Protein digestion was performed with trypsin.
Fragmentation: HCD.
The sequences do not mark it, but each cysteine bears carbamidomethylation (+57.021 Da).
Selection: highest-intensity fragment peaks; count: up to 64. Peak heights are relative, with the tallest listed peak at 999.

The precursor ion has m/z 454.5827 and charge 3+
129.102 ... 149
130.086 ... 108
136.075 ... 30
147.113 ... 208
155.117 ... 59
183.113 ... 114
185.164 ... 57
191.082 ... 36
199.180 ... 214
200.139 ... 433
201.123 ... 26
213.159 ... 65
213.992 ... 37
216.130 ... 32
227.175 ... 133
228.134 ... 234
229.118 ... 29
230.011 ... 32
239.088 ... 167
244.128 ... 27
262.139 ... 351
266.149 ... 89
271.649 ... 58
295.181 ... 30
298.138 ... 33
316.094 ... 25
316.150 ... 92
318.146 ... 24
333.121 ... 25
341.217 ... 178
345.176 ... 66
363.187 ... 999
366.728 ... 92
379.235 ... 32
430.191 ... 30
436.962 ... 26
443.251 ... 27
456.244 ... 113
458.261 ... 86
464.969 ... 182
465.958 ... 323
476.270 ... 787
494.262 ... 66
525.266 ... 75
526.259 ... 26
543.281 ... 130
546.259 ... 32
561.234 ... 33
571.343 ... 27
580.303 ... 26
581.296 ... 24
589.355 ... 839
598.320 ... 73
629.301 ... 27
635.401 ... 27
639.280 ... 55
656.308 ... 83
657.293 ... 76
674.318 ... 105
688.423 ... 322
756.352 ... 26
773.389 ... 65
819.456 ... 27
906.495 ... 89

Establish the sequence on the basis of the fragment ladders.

Charge 3+ and m/z 454.5827 put the neutral mass of the precursor at 1360.726 Da.

y ladder as read from the C-terminus, with water plus a proton (19.018) as the base:
y1 147.113: +128.095 = K
y2 262.139: +115.026 = D
y3 363.187: +101.048 = T
y4 476.270: +113.083 = L/I
y5 589.355: +113.085 = L/I
y6 688.423: +99.068 = V
y7 819.456: +131.033 = M
y8 906.495: +87.039 = S
Last y -> MH+ (whole peptide): 455.24 = an unassigned stretch

From a start of one proton (1.007), the b ions read from the N-terminal end:
b2 228.134: +227.127 = perhaps A + R, or L/I + N, or Q + V (order unknown)
b3 341.217: +113.083 = L/I
b4 456.244: +115.027 = D
b5 543.281: +87.037 = S
b6 674.318: +131.037 = M
b7 773.389: +99.071 = V

The steps fix <gap 227.127>LDSMVLLTDK, where a mass stands for residues that they leave open. Any L could be I.

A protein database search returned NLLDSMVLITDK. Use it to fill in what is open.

227.127: NL, 227.127 by calculation
Peptide mass: 1360.727 Da (calculated).

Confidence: high
Interpreted peaks:
363.187 → y3
589.355 → y5
476.270 → y4
200.139 → a2
262.139 → y2
688.423 → y6
228.134 → b2
199.180 → internal LL-CO
147.113 → y1
341.217 → b3
129.102 → y1-H2O
227.175 → internal LL
543.281 → b5
456.244 → b4
130.086 → y1-NH3
674.318 → b6
316.150 → internal LDS
906.495 → y8
458.261 → y4-H2O
656.308 → b6-H2O
657.293 → b6-NH3
525.266 → b5-H2O
345.176 → y3-H2O
213.159 → internal VL
773.389 → b7
185.164 → internal VL-CO
298.138 → internal LDS-H2O
295.181 → y5^2
229.118 → internal LD
244.128 → y2-H2O
443.251 → internal LITD
819.456 → y7
571.343 → y5-H2O
201.123 → internal LD-CO
756.352 → b7-NH3
318.146 → internal SMV